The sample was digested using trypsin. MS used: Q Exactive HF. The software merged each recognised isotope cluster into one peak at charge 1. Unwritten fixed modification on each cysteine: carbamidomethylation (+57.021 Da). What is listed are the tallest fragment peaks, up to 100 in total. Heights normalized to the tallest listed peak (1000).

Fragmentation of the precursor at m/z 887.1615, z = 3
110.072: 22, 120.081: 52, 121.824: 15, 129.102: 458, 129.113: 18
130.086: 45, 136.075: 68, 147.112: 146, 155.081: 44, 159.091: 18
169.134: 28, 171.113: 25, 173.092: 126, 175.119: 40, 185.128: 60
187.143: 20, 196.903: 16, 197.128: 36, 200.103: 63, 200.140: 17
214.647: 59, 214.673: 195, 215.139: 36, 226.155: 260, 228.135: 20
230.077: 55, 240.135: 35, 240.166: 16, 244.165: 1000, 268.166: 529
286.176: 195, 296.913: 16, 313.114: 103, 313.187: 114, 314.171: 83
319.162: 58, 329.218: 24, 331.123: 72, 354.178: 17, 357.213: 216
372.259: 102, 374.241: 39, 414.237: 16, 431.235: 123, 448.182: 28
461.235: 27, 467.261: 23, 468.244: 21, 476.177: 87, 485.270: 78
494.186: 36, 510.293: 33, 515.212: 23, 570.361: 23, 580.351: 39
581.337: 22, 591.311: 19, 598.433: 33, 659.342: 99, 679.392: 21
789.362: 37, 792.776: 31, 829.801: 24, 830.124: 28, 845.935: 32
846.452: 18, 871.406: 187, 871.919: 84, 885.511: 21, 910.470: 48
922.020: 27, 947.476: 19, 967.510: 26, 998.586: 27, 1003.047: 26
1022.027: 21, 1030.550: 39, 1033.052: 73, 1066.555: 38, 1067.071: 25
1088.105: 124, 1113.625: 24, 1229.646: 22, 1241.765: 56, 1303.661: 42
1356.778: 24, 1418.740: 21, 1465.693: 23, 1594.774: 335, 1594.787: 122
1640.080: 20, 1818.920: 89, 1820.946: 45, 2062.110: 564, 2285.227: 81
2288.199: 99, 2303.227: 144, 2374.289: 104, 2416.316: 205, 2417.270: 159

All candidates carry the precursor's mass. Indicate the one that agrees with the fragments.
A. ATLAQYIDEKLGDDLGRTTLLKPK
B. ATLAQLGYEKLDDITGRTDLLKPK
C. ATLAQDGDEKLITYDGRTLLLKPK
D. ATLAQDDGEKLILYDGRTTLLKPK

Choice B, ATLAQLGYEKLDDITGRTDLLKPK.

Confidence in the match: firm
Peak assignments:
* 244.165 = y2
* 2062.110 = y18
* 268.166 = b3-H2O
* 129.102 = y1-H2O
* 226.155 = y2-H2O
* 357.213 = b4
* 2416.316 = b22
* 286.176 = b3
* 147.112 = y1
* 2303.227 = y20
* 173.092 = b2
* 1088.105 = y19++
* 313.187 = int(LAQ)
* 2374.289 = y21
* 372.259 = y3
* 2288.199 = b21
* 2285.227 = y20-H2O
* 485.270 = b5
* 136.075 = immonium Y
* 200.103 = int(AQ)
* 185.128 = int(LA)
* 1241.765 = y11
* 130.086 = y1-NH3
* 155.081 = b2-H2O
* 580.351 = b6-H2O
* 215.139 = int(TL)
* 197.128 = int(TL-H2O)
* 598.433 = y5
* 1003.047 = y17++
* 171.113 = int(LG)
* 329.218 = a4
* 829.801 = y22+++
* 1356.778 = y12
* 467.261 = b5-H2O
* 468.244 = b5-NH3
* 187.143 = int(TL-CO)
* 947.476 = b9
* 129.113 = immonium R